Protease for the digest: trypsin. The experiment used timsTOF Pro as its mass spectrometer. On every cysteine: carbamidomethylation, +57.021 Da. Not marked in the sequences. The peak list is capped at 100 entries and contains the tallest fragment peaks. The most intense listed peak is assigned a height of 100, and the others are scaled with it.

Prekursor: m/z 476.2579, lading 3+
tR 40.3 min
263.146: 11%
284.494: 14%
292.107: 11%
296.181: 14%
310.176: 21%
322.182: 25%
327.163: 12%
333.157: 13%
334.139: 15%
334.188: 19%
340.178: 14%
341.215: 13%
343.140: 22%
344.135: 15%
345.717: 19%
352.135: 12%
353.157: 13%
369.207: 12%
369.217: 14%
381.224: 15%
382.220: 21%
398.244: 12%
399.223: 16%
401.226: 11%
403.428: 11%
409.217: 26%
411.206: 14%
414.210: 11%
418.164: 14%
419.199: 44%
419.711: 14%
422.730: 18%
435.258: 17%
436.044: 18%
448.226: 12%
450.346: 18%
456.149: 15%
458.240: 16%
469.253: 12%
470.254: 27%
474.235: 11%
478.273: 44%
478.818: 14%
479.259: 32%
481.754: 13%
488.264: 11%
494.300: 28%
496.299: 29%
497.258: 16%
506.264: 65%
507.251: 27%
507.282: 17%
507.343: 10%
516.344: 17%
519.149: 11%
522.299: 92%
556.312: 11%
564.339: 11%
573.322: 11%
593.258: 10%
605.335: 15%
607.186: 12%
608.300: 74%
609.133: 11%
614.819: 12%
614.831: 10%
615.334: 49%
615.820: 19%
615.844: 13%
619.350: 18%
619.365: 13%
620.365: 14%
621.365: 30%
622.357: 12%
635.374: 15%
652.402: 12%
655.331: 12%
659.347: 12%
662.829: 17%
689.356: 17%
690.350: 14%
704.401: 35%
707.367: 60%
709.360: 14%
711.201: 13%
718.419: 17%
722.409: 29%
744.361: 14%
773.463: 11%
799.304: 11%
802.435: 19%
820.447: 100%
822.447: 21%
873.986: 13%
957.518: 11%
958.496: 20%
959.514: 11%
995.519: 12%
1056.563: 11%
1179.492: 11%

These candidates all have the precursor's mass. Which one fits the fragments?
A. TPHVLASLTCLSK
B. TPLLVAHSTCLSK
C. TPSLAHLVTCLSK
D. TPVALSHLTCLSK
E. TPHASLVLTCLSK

Candidate C: TPSLAHLVTCLSK.

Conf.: very strong
Assignments:
y4+	507.251
y5+	608.300
y6+	707.367
y7+	820.447
y8+	957.518
y8++	479.259
y11++	614.831
b4+	399.223
b5+	470.254
y6-H2O+	689.356
y6-NH3+	690.350
y7-H2O+	802.435
y9-NH3++	506.264
b8-H2O++	401.226
LAH internal	322.182
PSLA internal	369.207
SLAH internal	409.217
LVTC internal	474.235
PSLAHL internal	619.350